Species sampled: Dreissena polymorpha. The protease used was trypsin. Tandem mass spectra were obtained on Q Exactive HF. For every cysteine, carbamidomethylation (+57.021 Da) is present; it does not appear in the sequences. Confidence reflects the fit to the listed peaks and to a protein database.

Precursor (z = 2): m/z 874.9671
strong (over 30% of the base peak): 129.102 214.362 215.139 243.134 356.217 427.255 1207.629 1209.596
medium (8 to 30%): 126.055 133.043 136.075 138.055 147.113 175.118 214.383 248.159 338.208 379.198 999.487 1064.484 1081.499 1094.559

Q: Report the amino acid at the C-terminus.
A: Lysine, written K.

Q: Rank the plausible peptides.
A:
#1 EILAIKQQMESVMTK | 0.99

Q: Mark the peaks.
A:
129.102,y1-H2O
147.113,y1
215.139,a2
243.134,b2
248.159,y2
338.208,b3-H2O
356.217,b3
379.198,y3
427.255,b4
1064.484,y9-NH3
1081.499,y9
1209.596,y10

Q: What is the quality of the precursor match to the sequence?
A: The theoretical value, m/z 874.9679, yields a relative error of -0.9 ppm.

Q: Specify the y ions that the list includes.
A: y1, y2, y3, y9 and y10.

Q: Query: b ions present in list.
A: b2, b3 and b4.